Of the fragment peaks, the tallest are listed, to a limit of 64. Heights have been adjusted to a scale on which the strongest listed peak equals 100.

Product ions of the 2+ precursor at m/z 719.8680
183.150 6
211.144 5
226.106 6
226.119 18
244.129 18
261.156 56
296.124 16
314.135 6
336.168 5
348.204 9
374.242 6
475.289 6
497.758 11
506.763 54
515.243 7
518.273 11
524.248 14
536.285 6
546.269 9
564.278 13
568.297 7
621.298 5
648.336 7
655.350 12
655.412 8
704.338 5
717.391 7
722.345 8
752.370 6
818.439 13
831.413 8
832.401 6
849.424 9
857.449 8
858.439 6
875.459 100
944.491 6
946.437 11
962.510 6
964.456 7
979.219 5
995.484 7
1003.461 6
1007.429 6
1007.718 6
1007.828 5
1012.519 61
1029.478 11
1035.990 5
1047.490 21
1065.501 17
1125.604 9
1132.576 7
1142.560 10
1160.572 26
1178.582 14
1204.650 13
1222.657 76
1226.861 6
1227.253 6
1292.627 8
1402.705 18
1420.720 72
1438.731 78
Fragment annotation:
261.156: y2
374.242: y3
475.289: y4
717.391: y6
818.439: y7
875.459: y8
1012.519: y9
506.763: y9++
1125.604: y10
1222.657: y11
655.350: y12++
314.135: b3
564.278: b5
621.298: b6
722.345: b7
964.456: b9
1065.501: b10
1178.582: b11
1292.627: b12
244.129: y2-NH3
857.449: y8-H2O
858.439: y8-NH3
995.484: y9-NH3
497.758: y9-H2O++
1204.650: y11-H2O
296.124: b3-H2O
546.269: b5-H2O
704.338: b7-H2O
832.401: b8-H2O
946.437: b9-H2O
1047.490: b10-H2O
524.248: b10-H2O++
1160.572: b11-H2O
536.285: a5
1438.731: precursor
183.150: int(PL-CO)
211.144: int(PL)
348.204: int(PLH)
Ranked matches:
- ESPLHGTQNTINK (prob. 0.99)
Molecular formula: C60H99N19O22
Mass error: +0.2 ppm
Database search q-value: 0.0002
Protein's organism: Gallus gallus

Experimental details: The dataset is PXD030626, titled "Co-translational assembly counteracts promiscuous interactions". The biological source of the sample is Saccharomyces cerevisiae. The sample: material: affinity pull-down eluate. The protease used was trypsin. Measurements were performed with Orbitrap Fusion Lumos as the instrument. Peaks come from MaxQuant's processed lists, in which most multiply charged fragments are given as 1+.